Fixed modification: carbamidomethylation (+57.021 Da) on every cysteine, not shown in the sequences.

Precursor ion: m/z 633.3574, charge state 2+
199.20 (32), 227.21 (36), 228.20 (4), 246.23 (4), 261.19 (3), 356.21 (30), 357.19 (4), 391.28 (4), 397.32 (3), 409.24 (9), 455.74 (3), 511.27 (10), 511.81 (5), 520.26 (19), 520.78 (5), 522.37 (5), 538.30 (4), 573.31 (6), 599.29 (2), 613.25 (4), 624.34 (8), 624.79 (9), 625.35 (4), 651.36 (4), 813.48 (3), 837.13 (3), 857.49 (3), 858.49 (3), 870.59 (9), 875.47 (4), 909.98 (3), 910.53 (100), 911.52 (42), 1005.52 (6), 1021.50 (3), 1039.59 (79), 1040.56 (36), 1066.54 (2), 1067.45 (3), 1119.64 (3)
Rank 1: LIEPYQIYVK [99%]
Modifications: none | Chemical formula: C62H96N12O16 | Calculated monoisotopic mass: 1264.7067 Da | Precursor mass error: -5.1 ppm | Explained intensity: 84% | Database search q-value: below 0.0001 | Protein match: Phospholipid scramblase (AB1Y20_002698, A0AB34J9T3) | Location: 52-61 | Protein's organism: Prymnesium parvum
Assignments:
| m/z | ion |
|---|---|
| 910.53 | y7 |
| 1039.59 | y8 |
| 911.52 | y7 iso1 |
| 1040.56 | y8 iso1 |
| 227.21 | b2 |
| 199.20 | a2 |
| 356.21 | b3 |
| 520.26 | y8^2+ |
| 511.27 | y8-18^2+ |
| 409.24 | y3 |
| 624.34 | prec-18^2+ |
| 522.37 | y4 |
| 357.19 | b3 iso1 |
| 246.23 | y2 |
| 391.28 | y3-18 |
| 857.49 | b7 |
| 1119.64 | b9 |
| 455.74 | y7^2+ |
| 1021.50 | y8-18 |
| 813.48 | y6 |
| 599.29 | b5-17 |

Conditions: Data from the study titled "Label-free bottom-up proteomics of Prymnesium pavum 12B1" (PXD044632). The sample originates from Prymnesium parvum. The sample: strain: 12B1; material: lyophilized cell pellet; extract: tryptic peptides (urea/SDS lysate). Proteins were proteolysed with trypsin. Acquired on Orbitrap Fusion with CID. MS2 resolution: low (0.5 m/z tolerance).